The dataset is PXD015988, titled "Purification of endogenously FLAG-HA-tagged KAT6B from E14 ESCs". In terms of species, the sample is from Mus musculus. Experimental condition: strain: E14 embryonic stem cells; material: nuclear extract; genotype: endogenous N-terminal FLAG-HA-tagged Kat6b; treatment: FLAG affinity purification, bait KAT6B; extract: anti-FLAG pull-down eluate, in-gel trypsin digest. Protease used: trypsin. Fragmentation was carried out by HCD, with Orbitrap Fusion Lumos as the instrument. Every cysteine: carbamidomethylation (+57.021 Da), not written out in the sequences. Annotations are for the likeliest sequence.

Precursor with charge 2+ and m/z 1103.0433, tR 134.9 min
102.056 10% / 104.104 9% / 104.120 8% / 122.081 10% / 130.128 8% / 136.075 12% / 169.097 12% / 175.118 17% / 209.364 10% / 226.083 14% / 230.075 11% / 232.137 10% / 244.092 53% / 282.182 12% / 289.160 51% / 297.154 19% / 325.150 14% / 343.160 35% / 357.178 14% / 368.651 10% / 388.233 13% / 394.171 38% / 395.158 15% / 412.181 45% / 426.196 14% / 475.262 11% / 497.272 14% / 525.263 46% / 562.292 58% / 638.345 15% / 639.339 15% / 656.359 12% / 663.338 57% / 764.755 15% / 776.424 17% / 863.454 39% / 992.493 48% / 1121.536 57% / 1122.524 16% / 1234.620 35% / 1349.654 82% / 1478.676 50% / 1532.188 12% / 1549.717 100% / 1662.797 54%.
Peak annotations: y15 at 1549.72; y13 at 1349.65; y6 at 562.29; y7 at 663.34; y11 at 1121.54; y16 at 1662.80; b2 at 244.09; y3 at 289.16; y14 at 1478.68; y10 at 992.49; b5-H2O at 525.26; b4-H2O at 412.18; y9 at 863.45; y12 at 1234.62; b3 at 343.16; y8 at 776.42; y1 at 175.12; b6-NH3 at 639.34; b6-H2O at 638.35; b3-H2O at 325.15; b2-H2O at 226.08; y4 at 388.23; b6 at 656.36; y5 at 475.26; a1 at 102.06; y2 at 232.14
Possible peptides:
1. ENVSLLAEDLEESLTSSVGGR | 99%
Modifications: none; Elemental formula: C91H153N25O38; Calculated monoisotopic mass: 2204.0808 Da; Precursor mass error: -4.0 ppm; Share of listed intensity explained: 79%; Source protein: Nuclear pore complex protein Nup133 (Nup133, Q8R0G9); Residues: 476-496; Organism: Mus musculus